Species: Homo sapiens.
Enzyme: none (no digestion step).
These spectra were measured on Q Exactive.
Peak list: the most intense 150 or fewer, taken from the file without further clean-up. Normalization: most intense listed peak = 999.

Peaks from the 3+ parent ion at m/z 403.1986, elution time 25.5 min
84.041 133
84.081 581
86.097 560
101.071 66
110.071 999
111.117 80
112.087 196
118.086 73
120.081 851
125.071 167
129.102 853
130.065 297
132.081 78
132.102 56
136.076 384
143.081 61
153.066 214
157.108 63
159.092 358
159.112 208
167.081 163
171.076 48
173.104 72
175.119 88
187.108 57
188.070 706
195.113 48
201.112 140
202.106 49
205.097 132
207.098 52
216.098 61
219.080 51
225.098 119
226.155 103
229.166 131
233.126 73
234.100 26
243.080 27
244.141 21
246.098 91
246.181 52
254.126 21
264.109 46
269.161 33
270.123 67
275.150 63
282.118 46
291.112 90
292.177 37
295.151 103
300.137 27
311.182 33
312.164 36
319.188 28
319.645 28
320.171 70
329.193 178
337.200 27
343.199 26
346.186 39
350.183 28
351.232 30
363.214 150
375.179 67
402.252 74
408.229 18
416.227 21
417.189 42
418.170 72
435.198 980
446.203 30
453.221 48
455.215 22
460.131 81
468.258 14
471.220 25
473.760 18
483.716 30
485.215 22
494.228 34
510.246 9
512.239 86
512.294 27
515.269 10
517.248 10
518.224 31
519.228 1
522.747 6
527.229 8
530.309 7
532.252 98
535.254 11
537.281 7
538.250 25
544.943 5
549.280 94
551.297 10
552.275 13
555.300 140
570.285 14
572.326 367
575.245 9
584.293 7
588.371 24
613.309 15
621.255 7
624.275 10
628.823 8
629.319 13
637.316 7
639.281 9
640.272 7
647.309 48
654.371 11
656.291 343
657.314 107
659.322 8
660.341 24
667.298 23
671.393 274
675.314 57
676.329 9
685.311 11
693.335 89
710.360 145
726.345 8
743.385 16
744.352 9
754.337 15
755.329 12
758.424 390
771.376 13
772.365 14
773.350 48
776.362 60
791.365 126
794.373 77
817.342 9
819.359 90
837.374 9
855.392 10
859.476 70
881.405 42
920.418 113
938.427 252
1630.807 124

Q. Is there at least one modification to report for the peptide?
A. Modifications to report: none.

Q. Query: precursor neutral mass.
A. A neutral mass of 1206.574 Da follows from (m/z − 1.00728) × 3.

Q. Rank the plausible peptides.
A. RYDPKTNQW (98%)

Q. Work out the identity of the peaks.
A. 205.097 = y1, 320.171 = b2, 435.198 = b3, 532.252 = b4, 660.341 = b5, 417.189 = b3-H2O, 418.170 = b3-NH3, 743.385 = b6-H2O, 292.177 = a2, 84.081 = imm(K-NH3), 101.071 = imm(Q), 112.087 = imm(R-NH3), 136.076 = imm(Y), 159.092 = imm(W)

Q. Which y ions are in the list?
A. y1.

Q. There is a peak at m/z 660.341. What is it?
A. The peak at m/z 660.341 comes from b5, that is, the first 5 residues (RYDPK), charge 1+.